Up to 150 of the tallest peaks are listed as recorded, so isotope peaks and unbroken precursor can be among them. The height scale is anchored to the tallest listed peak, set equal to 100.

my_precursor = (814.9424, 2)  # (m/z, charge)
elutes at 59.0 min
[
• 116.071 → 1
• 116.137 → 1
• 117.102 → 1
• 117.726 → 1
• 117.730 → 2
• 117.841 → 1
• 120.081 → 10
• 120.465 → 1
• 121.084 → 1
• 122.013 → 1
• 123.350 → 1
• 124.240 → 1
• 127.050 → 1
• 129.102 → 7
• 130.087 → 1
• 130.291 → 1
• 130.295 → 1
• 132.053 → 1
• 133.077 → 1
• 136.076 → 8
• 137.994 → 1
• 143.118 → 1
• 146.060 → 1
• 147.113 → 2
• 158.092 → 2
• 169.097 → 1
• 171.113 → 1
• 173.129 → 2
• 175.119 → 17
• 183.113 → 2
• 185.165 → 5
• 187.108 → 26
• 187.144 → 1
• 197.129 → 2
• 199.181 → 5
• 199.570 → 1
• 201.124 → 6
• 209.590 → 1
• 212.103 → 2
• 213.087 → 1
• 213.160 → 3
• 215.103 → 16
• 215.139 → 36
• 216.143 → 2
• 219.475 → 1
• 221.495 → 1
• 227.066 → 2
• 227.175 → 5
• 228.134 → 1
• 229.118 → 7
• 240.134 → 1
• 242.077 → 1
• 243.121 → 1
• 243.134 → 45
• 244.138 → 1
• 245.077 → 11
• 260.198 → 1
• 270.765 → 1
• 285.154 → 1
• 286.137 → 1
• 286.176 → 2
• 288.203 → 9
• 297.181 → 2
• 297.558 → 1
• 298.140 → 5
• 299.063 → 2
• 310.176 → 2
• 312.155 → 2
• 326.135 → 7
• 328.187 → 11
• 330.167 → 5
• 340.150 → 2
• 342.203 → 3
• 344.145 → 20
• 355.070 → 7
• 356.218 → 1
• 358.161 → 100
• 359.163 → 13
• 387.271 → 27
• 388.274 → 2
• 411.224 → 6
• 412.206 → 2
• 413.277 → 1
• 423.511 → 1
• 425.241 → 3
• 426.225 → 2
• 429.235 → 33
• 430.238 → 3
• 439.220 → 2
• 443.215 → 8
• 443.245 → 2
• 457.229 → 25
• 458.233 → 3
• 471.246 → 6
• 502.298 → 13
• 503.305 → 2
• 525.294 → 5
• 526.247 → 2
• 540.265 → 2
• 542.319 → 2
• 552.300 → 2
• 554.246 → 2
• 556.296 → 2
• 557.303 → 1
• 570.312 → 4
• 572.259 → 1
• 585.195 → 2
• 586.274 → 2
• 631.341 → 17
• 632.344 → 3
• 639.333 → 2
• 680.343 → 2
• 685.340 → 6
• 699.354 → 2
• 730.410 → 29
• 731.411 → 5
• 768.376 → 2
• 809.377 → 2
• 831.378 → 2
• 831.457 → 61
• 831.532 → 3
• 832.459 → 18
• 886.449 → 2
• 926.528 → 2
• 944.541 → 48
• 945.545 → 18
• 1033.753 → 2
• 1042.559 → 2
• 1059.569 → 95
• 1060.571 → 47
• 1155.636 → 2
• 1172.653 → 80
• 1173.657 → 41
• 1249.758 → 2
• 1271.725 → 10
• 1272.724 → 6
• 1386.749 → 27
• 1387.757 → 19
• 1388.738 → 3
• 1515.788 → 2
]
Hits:
- LEDVLDLTVEDVLR - 99%
Mods: none
Formula: C71H121N17O26
Calculated mass: 1627.8669 Da
Cleavages seen: 13 of 13
Protein's organism: Methanothermobacter thermautotrophicus
Order not shown by the fragments: none
Fragment ions: y1 at 175.119; y2 at 288.203; y3 at 387.271; y4 at 502.298; y5 at 631.341; y6 at 730.410; y7 at 831.457; y8 at 944.541; y9 at 1059.569; y10 at 1172.653; y11 at 1271.725; y12 at 1386.749; y13 at 1515.788; b2 at 243.134; b3 at 358.161; b4 at 457.229; b5 at 570.312; b6 at 685.340; y1-17 at 158.092; y8-18 at 926.528; y10-17 at 1155.636; b3-18 at 340.150; b4-18 at 439.220; b5-18 at 552.300; a2 at 215.139; a3 at 330.167; a4 at 429.235; a5 at 542.319; int. TV-28 at 173.129; int. TV-18 at 183.113; int. VL-28 at 185.165; int. DV-28 at 187.108; int. TV at 201.124; int. VL at 213.160; int. DV at 215.103; int. ED-18 at 227.066; int. LD at 229.118; int. ED at 245.077; int. EDV-18 at 326.135; int. DVL at 328.187; int. LDL at 342.203; int. EDV at 344.145; int. DVLD at 443.215; a2+i at 216.143; b2+i at 244.138; b3+i at 359.163; y3+i at 388.274; a4+i at 430.238; b4+i at 458.233; y4+i at 503.305; y5+i at 632.344; y6+i at 731.411; y7+i at 832.459; y8+i at 945.545; y9+i at 1060.571; y10+i at 1173.657; y11+i at 1272.724; y12+i at 1387.757

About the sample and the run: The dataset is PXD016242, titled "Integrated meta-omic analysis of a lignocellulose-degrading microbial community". Recorded for this sample: organism: SEM1b microbial consortium (Ruminiclostridium thermocellum, Coprothermobacter proteolyticus, Methanothermobacter thermautotrophicus and others); material: cells from culture; medium: spruce cellulose medium; time: 13 h. Proteins were proteolysed with trypsin. MS2 spectra: HCD, acquired on Q Exactive.